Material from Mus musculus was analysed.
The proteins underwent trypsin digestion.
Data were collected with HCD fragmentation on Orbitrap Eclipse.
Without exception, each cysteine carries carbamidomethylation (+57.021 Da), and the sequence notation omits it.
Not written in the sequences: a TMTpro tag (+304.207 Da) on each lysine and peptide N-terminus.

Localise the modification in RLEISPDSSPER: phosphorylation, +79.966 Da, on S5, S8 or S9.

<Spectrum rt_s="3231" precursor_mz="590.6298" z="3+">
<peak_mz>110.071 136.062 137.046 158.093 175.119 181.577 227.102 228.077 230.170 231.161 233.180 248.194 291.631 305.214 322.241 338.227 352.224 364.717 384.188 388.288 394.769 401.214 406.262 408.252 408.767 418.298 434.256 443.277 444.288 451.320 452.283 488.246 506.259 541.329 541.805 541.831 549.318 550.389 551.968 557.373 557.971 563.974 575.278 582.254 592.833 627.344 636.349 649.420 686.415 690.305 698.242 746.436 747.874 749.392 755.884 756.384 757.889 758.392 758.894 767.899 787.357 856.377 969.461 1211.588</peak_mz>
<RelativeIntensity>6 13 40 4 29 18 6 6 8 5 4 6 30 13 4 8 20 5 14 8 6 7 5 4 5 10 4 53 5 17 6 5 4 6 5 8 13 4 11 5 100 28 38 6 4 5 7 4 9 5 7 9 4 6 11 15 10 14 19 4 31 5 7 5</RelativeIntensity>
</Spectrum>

Looking at y5 at 575.278, y6 at 690.305 and y7 at 787.357, the match is with S5, not with S8. It is S5, and not S9, that fits y4 at 488.246, y5 at 575.278 and y7 at 787.357. It sits on S5: RLEIS(ph)PDSSPER.

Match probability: 0.99
Marked peaks:
| m/z | ion |
|---|---|
| 158.093 | y1-NH3 |
| 175.119 | y1 |
| 227.102 | internal-PE |
| 231.161 | b1²⁺ |
| 305.214 | tag ion |
| 352.224 | b3²⁺ |
| 384.188 | y3-NH3 |
| 401.214 | y3 |
| 408.767 | b4²⁺ |
| 443.277 | b5-H3PO4²⁺ |
| 488.246 | y4 |
| 549.318 | b7-H3PO4²⁺ |
| 557.373 | b2-NH3 |
| 557.971 | parent-H3PO4³⁺ |
| 575.278 | y5 |
| 592.833 | b8-H3PO4²⁺ |
| 636.349 | b9-H3PO4²⁺ |
| 686.415 | b3-NH3 |
| 690.305 | y6 |
| 749.392 | b11-H3PO4²⁺ |
| 787.357 | y7 |
| 856.377 | y8-H3PO4 |
| 969.461 | y9-H3PO4 |
| 1211.588 | y11-H3PO4 |